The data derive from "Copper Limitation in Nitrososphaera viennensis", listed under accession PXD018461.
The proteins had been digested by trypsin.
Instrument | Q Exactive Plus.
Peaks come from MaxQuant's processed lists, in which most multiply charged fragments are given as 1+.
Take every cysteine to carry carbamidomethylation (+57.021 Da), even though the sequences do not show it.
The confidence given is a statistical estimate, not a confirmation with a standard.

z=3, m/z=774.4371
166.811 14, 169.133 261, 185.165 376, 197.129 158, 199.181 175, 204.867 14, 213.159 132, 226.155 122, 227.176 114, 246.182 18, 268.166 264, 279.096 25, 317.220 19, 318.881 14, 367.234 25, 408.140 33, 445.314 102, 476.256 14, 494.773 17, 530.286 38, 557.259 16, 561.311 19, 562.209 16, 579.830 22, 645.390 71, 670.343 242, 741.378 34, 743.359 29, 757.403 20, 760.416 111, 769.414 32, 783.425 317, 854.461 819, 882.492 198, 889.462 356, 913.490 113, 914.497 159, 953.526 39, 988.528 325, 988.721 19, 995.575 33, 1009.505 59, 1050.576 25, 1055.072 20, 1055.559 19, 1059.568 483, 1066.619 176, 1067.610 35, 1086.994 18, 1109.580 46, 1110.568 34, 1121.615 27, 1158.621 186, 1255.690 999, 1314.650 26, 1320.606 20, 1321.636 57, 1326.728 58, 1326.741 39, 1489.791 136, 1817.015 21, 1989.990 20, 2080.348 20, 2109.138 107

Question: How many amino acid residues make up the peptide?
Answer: 22 residues.

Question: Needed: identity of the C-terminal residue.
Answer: K, lysine.

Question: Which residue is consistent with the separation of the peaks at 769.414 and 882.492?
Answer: Peak-to-peak difference 113.078; matches leucine or isoleucine (L/I), residue mass 113.084.

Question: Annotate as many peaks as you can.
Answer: 246.182 is y2 +VK, 317.220 is y3 +A, 445.314 is y4 +K, 645.390 is y6 +AE, 760.416 is y7 +D, 889.462 is y8 +E, 988.528 is y9 +V, 494.773 is y9++, 1059.568 is y10 +A, 530.286 is y10++, 1158.621 is y11 +V, 579.830 is y11++, 1255.690 is y12 +P, 1326.728 is y13 +A, 2109.138 is y20, 1055.072 is y20++, 213.159 is b2 +LV, 769.414 is b7, 882.492 is b8 +L, 995.575 is b9 +L, 1066.619 is b10 +A, 268.166 is b5-H2O++, 185.165 is a2, 169.133 is internal VP-CO, 197.129 is internal VP, 199.181 is internal LL-CO, 226.155 is internal PK, 227.176 is internal LL, 367.234 is internal PVAV, 557.259 is internal PKDSE, 670.343 is internal PKDSEL

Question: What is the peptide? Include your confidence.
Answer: LVPKDSELLAPVAVEDAEKAVK (prob. 99%)

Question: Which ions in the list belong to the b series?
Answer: b2, b7, b8, b9 and b10.

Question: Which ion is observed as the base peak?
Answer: The ion y12 accounts for m/z 1255.690: the last 12 residues (PVAVEDAEKAVK), charge 1+.

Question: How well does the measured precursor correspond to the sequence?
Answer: Using the theoretical m/z of 774.4369, one obtains an error of +0.2 ppm.